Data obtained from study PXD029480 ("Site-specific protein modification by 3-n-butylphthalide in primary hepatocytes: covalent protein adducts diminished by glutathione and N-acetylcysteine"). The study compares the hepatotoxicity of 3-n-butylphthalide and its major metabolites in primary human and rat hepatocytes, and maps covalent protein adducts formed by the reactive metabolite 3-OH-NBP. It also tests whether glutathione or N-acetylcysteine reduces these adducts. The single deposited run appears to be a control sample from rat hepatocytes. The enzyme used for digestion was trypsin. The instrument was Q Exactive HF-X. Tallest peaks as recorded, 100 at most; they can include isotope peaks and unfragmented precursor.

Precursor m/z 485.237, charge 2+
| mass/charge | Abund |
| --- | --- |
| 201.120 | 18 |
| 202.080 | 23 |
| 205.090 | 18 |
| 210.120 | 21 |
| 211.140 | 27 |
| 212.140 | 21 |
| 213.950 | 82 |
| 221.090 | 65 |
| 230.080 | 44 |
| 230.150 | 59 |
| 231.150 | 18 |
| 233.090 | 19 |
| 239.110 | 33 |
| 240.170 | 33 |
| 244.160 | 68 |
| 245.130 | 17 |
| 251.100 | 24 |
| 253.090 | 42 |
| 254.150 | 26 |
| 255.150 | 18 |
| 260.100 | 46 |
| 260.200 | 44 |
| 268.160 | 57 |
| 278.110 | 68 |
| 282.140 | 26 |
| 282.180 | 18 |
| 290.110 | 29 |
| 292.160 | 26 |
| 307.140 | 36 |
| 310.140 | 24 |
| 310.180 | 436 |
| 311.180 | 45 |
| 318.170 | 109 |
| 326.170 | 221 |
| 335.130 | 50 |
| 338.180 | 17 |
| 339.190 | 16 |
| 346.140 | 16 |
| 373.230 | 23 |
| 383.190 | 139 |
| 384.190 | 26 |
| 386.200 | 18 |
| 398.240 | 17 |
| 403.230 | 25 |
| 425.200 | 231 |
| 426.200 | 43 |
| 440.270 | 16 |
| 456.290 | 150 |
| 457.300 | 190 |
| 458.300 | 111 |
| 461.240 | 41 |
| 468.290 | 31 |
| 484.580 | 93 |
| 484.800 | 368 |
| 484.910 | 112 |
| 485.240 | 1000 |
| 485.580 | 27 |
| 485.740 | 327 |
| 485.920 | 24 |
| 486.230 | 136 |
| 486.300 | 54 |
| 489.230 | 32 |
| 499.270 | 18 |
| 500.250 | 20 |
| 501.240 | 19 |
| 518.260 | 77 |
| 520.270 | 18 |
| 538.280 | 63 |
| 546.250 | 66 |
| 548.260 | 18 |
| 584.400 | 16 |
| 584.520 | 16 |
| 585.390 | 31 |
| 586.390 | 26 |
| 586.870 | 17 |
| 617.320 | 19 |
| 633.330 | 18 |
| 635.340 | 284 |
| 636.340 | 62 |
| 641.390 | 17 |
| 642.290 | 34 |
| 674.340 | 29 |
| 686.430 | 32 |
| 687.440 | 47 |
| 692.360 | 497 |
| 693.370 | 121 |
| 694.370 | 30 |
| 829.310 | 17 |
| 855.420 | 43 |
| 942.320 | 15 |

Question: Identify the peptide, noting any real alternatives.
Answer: GGYGPIDYK - confident

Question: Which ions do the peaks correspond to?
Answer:
mz,ion
221.090,internal GY
260.100,b3-H2O
278.110,b3
307.140,a4
310.180,y2
311.180,y2 iso1
318.170,y5++
326.170,internal PID
335.130,b4
383.190,internal GPID
384.190,internal GPID iso1
425.200,y3
426.200,y3 iso1
489.230,internal PIDY
520.270,y4-H2O
538.280,y4
617.320,y5-H2O
635.340,y5
636.340,y5 iso1
642.290,b7-H2O
674.340,y6-H2O
692.360,y6
855.420,y7

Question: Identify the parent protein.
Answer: NADH dehydrogenase [ubiquinone] 1 alpha subcomplex subunit 13 (Yjefn3, A0ABK0LD16), residues 14 to 22 (shared; other genes: 1).

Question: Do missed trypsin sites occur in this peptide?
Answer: Count: 0.

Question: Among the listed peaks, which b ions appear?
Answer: b3 and b4.

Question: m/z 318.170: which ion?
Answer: The ion y5++ accounts for m/z 318.170: the last 5 residues (PIDYK), charge 2+.